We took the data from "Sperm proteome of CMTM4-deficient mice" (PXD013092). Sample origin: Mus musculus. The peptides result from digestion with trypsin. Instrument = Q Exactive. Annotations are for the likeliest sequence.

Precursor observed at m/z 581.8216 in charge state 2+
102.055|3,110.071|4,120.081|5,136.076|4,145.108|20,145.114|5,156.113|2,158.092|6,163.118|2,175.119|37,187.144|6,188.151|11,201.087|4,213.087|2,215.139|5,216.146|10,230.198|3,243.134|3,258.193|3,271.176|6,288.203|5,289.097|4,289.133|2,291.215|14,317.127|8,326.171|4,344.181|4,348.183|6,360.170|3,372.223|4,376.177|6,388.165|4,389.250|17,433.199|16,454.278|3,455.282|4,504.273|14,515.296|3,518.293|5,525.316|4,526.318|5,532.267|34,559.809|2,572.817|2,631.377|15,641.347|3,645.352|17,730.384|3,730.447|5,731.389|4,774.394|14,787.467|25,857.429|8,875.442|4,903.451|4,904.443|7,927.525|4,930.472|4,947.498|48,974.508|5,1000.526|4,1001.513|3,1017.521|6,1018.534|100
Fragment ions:
175.119 y1 +R
288.203 y2 +I
389.250 y3 +T
518.293 y4 +E
631.377 y5 +L
730.447 y6 +V
787.467 y7 +G
947.498 y8 +C[Carbamidomethyl]
216.146 b1 +[iTRAQ4plex]-A
376.177 b2 +C[Carbamidomethyl]
433.199 b3 +G
532.267 b4 +V
645.352 b5 +L
774.394 b6 +E
875.442 b7 +T
158.092 y1-NH3
271.176 y2-NH3
372.223 y3-NH3
930.472 y8-NH3
857.429 b7-H2O
188.151 a1
348.183 a2
504.273 a4
572.817 p-H2O++
187.144 internal TI-CO
215.139 internal TI
243.134 internal LE
317.127 internal C[Carbamidomethyl]GV
326.171 internal LET-H2O
344.181 internal LET
102.055 E immonium
145.108 cleaved tag
Assignment: [iTRAQ4plex]-AC[Carbamidomethyl]GVLETIR (firm, 99%)
Molecular formula: C46[13C]3H87N14[15N]O15S | Monoisotopic mass: 1161.6298 Da | Share of listed intensity explained: 62% | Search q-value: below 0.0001 | Precursor neutral mass: 1161.629 Da | Residues whose order the peaks leave open: none